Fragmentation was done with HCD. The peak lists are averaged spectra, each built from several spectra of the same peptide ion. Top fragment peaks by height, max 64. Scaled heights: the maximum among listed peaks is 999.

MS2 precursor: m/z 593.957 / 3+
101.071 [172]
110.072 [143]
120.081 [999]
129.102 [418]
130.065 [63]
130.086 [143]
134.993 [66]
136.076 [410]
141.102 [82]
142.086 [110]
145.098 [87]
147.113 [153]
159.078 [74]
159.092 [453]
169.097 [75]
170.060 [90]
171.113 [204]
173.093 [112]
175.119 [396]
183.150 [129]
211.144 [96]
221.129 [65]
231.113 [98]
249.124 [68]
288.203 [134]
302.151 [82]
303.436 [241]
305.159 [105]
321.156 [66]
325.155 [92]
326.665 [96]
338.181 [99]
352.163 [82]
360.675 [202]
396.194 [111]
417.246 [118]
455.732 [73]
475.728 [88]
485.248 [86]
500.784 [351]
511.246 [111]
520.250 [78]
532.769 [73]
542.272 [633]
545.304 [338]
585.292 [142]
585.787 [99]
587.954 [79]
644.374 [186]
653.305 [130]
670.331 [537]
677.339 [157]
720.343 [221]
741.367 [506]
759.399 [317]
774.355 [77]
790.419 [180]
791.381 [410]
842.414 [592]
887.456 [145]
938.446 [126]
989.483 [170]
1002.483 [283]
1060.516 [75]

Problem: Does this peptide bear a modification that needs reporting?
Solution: Modifications to report: none.

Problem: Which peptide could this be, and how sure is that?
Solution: APAHNTQAFTAQGFYR
How sure: 0.99
Other contenders: none close

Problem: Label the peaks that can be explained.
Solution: 120.081 immonium F | 542.272 y(4) | 842.414 y(7) | 670.331 y(5) | 741.367 y(6) | 136.076 immonium Y | 791.381 b(8) | 175.119 y(1) | 720.343 b(7) | 360.675 b(7)++ | 101.071 immonium Q | 989.483 y(8) | 110.072 immonium H | 653.305 y(5)-NH3 | 938.446 b(9) | 173.093 int. TA | 511.246 b(10)-H2O++ | 396.194 b(8)++ | 338.181 y(2) | 585.787 y(10)-H2O++ | 231.113 int. FT-H2O | 145.098 int. TA-CO | 485.248 y(3) | 141.102 a(2) | 352.163 b(7)-NH3++ | 587.954 prec-H2O+++ | 520.250 b(10)++ | 774.355 b(8)-NH3 | 169.097 b(2) | 1060.516 y(9) | 249.124 int. FT | 321.156 y(2)-NH3 | 221.129 int. FT-CO